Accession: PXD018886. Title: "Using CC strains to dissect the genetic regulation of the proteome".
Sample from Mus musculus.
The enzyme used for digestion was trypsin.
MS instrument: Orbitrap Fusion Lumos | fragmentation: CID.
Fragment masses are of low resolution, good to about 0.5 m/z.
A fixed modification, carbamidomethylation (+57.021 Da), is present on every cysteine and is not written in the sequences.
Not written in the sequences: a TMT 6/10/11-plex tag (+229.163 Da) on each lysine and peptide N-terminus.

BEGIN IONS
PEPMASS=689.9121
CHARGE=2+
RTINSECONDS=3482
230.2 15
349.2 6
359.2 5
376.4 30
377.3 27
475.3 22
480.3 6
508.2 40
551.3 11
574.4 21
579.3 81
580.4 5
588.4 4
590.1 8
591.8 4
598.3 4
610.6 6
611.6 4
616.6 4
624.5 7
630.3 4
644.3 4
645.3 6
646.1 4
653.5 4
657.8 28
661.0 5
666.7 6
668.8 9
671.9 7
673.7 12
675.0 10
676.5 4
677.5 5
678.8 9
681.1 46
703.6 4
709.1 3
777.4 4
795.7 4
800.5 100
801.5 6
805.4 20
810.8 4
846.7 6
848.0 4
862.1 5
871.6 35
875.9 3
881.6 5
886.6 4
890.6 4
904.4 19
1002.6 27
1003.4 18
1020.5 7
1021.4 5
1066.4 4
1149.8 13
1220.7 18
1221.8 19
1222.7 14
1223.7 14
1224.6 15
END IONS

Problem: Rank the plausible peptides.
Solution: FMAPEVVK, probability 99%

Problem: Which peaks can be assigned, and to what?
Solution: 376.4: y1 +K | 475.3: y2 +V | 574.4: y3 +V | 703.6: y4 +E | 800.5: y5 +P | 871.6: y6 +A | 1002.6: y7 +M | 508.2: b2 +FM | 579.3: b3 +A | 805.4: b5 +PE | 904.4: b6 +V | 359.2: y1-NH3 | 886.6: b6-H2O | 349.2: a1 | 480.3: a2 | 551.3: a3 | 777.4: a5 | 681.1: parent-H2O 2+ | 580.4: b3 13C | 801.5: y5 13C

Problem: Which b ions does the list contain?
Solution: b2, b3, b5 and b6.